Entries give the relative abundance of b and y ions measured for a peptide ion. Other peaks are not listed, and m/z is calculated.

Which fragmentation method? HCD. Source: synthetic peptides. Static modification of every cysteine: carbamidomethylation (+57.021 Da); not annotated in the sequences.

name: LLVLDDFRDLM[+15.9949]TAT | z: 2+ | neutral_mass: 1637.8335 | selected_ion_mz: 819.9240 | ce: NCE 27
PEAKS
120.066   2 y1
191.103   2 y2
227.175   100 b2
292.150   3 y3
326.244   58 b3
439.186   3 y4
439.328   6 b4
657.306   4 y11 2+
669.382   1 b6
674.352   4 b11 2+
706.840   3 y12 2+
724.876   5 b12 2+
760.395   2 b13 2+
823.398   2 y7
970.466   9 y8
972.551   1 b8
1085.493   4 y9
1087.578   2 b9
1200.520   34 y10
1313.604   23 y11
1347.698   5 b11
1412.673   10 y12
$$$$

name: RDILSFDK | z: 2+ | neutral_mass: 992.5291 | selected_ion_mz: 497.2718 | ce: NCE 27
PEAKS
147.113   50 y1
262.140   39 y2
272.135   7 b2
293.171   1 b5 2+
385.219   7 b3
409.208   9 y3
496.240   13 y4
498.303   31 b4
585.336   31 b5
609.324   4 y5
722.408   4 y6
732.404   45 b6
837.435   2 y7
847.431   100 b7
$$$$

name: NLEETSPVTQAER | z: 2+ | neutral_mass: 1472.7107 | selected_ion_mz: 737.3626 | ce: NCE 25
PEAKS
175.119   5 y1
228.134   60 b2
304.162   4 y2
357.177   35 b3
375.199   10 y3
400.717   4 y7 2+
444.233   1 y8 2+
486.219   21 b4
494.757   1 y9 2+
503.257   8 y4
559.278   3 y10 2+
587.267   12 b5
604.305   17 y5
623.799   7 y11 2+
674.299   9 b6
680.341   3 y12 2+
703.373   3 y6
771.352   1 b7
800.426   100 y7
870.420   3 b8
887.458   51 y8
971.468   1 b9
988.506   49 y9
1099.527   4 b10
1117.548   46 y10
1170.564   1 b11
1246.591   42 y11
1299.606   1 b12
$$$$

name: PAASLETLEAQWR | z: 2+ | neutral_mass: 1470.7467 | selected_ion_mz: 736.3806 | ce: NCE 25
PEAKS
169.097   43 b2
175.119   9 y1
240.134   47 b3
327.166   30 b4
361.198   15 y2
440.250   20 b5
489.257   15 y3
560.294   34 y4
569.293   33 b6
652.336   13 y11 2+
670.341   14 b7
689.337   48 y5
783.425   8 b8
802.421   38 y6
903.468   76 y7
912.467   15 b9
983.504   8 b10
1032.511   100 y8
1111.563   7 b11
1145.595   36 y9
1232.627   49 y10
1303.664   56 y11
1374.701   15 y12
$$$$

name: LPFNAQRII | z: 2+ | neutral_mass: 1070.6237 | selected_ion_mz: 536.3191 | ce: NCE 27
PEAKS
132.102   2 y1
211.144   11 b2
245.186   2 y2
358.213   3 b3
401.287   3 y3
414.230   8 b7 2+
431.251   3 y7 2+
470.772   6 b8 2+
472.255   2 b4
479.777   100 y8 2+
529.346   7 y4
543.293   2 b5
600.383   11 y5
671.351   1 b6
714.426   27 y6
827.452   2 b7
861.494   35 y7
958.547   13 y8
$$$$

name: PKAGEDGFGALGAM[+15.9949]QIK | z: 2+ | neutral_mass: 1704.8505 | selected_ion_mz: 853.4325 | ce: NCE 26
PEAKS
147.113   15 y1
226.155   100 b2
260.197   14 y2
297.192   46 b3
388.255   8 y3
483.256   28 b5
535.291   18 y4
598.283   73 b6
606.328   11 y5
655.305   12 b7
663.349   64 y6
723.838   28 b15 2+
776.433   16 y7
780.380   26 b16 2+
802.373   32 b8
804.906   40 y16 2+
904.492   35 y9
930.432   26 b10
1043.516   31 b11
1108.582   40 y11
1171.574   16 b13
1223.609   18 y12
1409.673   16 y14
1480.710   36 y15
$$$$

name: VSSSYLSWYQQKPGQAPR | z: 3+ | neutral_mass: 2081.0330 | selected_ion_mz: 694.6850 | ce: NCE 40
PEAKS
175.119   53 y1
187.108   23 b2
272.172   15 y2
343.209   10 y3
528.289   9 y5
586.812   6 y10 2+
625.342   100 y6
723.368   11 y12 2+
753.437   21 y7
870.423   5 b15 2+
881.495   25 y8
1009.554   16 y9
1172.617   16 y10
1358.696   7 y11
1445.728   11 y12
$$$$

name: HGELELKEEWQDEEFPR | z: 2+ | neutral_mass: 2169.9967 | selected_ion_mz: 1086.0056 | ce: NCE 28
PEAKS
175.119   9 y1
195.088   17 b2
272.172   47 y2
324.130   46 b3
419.240   59 y3
437.214   49 b4
548.283   34 y4
566.257   89 b5
677.325   100 y5
679.341   91 b6
792.352   18 y6
807.436   64 b7
920.411   38 y7
936.479   18 b8
988.965   15 y15 2+
1017.476   72 y16 2+
1065.521   48 b9
1106.490   56 y8
1235.533   49 y9
1364.575   76 y10
1492.670   48 y11
1494.686   19 b12
1605.754   33 y12
1847.881   11 y14
$$$$

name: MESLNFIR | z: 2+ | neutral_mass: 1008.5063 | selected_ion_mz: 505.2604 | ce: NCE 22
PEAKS
175.119   6 y1
261.090   58 b2
288.203   5 y2
348.122   8 b3
375.219   2 y6 2+
435.271   7 y3
439.740   2 y7 2+
461.206   1 b4
549.314   18 y4
575.249   1 b5
662.398   10 y5
722.318   1 b6
749.430   100 y6
835.402   1 b7
878.473   27 y7
$$$$

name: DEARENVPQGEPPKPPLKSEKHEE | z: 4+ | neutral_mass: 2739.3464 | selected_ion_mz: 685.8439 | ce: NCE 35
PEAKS
148.060   16 y1
245.077   14 b2
277.103   4 y2
316.114   2 b3
358.154   11 b6 2+
379.669   3 y6 2+
407.688   8 b7 2+
414.162   46 y3
443.717   1 y7 2+
456.215   6 b8 2+
472.215   5 b4
473.593   2 y12 3+
505.944   17 y13 3+
520.244   2 b9 2+
542.257   4 y4
548.785   9 y9 2+
597.312   54 y10 2+
601.258   6 b5
643.002   16 y17 3+
661.359   7 y11 2+
709.886   12 y12 2+
715.301   89 b6
758.412   97 y13 2+
814.369   100 b7
822.933   2 y14 2+
851.444   18 y15 2+
886.427   7 y7
964.000   9 y17 2+
999.511   2 y8
1039.480   4 b9
1096.563   9 y9
1193.616   25 y10
1225.544   6 b11
$$$$

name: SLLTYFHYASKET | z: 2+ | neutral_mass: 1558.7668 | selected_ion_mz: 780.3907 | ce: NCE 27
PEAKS
120.066   5 y1
201.123   100 b2
249.108   9 y2
314.207   36 b3
377.203   16 y3
415.255   25 b4
418.201   1 y7 2+
464.235   18 y4
491.735   2 y8 2+
535.272   13 y5
573.267   6 y9 2+
578.318   4 b5
592.293   1 b10 2+
623.791   24 y10 2+
656.340   5 b11 2+
680.333   45 y11 2+
698.336   23 y6
720.862   72 b12 2+
725.387   3 b6
736.875   5 y12 2+
835.394   22 y7
862.446   10 b7
982.463   22 y8
1025.509   10 b8
1096.546   16 b9
1145.526   21 y9
1183.578   10 b10
1246.574   29 y10
1311.673   8 b11
1359.658   14 y11
$$$$

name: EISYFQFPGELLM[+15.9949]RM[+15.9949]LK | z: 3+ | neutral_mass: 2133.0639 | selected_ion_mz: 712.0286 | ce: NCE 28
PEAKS
147.113   13 y1
243.134   17 b2
260.197   13 y2
330.166   6 b3
561.804   3 y9 2+
610.331   47 y10 2+
683.865   59 y11 2+
710.369   4 y5
747.894   61 y12 2+
821.428   100 y13 2+
902.960   27 y14 2+
946.476   99 y15 2+
1219.654   9 y10
$$$$